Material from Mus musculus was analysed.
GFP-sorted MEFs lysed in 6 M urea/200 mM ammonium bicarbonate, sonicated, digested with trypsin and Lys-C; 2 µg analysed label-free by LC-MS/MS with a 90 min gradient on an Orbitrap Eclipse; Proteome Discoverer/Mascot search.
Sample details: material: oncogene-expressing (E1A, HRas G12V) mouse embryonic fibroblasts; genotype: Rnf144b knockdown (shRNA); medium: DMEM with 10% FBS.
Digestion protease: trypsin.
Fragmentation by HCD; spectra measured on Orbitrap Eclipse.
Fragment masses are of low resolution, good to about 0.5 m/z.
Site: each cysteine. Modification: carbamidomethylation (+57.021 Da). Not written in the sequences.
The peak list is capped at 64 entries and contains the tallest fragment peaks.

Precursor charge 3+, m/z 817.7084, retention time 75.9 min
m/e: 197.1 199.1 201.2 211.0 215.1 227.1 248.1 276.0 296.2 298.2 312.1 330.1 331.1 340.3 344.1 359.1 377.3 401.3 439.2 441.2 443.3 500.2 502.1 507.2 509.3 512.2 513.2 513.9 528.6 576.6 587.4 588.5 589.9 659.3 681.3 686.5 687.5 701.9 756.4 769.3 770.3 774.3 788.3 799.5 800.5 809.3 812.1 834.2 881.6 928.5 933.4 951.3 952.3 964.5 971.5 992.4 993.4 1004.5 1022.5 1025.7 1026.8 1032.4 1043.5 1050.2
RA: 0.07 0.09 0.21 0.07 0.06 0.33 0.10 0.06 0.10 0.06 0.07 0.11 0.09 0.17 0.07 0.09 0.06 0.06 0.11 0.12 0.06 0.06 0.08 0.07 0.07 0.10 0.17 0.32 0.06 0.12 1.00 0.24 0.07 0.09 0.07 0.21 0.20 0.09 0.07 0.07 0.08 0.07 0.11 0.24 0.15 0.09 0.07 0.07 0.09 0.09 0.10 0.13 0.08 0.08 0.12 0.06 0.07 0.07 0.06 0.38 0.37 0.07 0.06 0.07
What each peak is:
587.4,y5
1025.7,y9
799.5,y7
588.5,y5 iso1
686.5,y6
201.2,b2
800.5,y7 iso1
951.3,b8
576.6,b10²⁺
788.3,b7
330.1,b3
248.1,y2
512.2,b5-H2O
933.4,b8-H2O or b16²⁺
659.3,b6
359.1,y3-H2O
928.5,y8
952.3,b8 iso1
770.3,b7-H2O
1004.5,b9-H2O
312.1,b3-H2O
1022.5,b9
401.3,b4
377.3,y3
Top candidate: TVEAEEEYAEDCPELVPIETK
Certainty: 99%
Chemical formula: C105H163N23O42S; Explained intensity: 49%; Protein match: Zinc-regulated GTPase metalloprotein activator 1 (Zng1, Q8VEH6); Residues: 7-27; Neutral mass: 2450.103 Da